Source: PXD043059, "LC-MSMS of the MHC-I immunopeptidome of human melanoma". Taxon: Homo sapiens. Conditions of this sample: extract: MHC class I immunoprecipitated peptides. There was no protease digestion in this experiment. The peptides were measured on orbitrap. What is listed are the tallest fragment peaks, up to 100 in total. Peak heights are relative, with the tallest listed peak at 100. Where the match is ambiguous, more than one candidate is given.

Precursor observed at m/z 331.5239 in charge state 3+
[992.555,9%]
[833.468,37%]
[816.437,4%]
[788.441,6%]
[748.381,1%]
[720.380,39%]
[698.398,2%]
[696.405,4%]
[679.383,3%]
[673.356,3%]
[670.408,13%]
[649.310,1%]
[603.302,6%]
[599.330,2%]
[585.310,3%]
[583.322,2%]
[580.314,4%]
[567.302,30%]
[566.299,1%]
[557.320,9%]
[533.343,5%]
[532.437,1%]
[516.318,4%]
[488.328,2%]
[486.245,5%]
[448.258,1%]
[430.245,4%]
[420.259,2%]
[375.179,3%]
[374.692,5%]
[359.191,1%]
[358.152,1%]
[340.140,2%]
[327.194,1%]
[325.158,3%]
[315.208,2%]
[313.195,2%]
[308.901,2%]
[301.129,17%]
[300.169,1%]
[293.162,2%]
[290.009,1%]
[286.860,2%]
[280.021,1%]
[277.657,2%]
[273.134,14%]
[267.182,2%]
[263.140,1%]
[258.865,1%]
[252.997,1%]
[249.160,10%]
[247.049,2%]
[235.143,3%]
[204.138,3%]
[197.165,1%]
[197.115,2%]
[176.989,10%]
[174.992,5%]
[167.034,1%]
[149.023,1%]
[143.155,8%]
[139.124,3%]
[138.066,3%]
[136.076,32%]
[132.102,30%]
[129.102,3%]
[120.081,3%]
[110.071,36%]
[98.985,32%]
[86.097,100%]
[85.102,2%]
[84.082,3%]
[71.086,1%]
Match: HYGKVYLL (confidence 0.99)
Modified residues: none | Explained intensity: 60% | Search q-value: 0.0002 | Protein match: Vacuolar protein sorting-associated protein 41 homolog (VPS41, P49754) | Measured neutral mass: 991.550 Da | Residues whose order the peaks leave open: H1-Y2
Annotation: 84.082 [immonium K-17], 86.097 [immonium L/I], 110.071 [immonium H], 132.102 [y1], 136.076 [immonium Y], 235.143 [internal VY-28], 263.140 [internal VY], 273.134 [a2], 293.162 [b5^2], 301.129 [b2], 340.140 [b3-18], 358.152 [b3], 374.692 [b6^2], 448.258 [internal YGKV], 486.245 [b4], 557.320 [a5], 567.302 [b5-18], 585.310 [b5], 720.380 [a6], 748.381 [b6], 992.555 [precursor]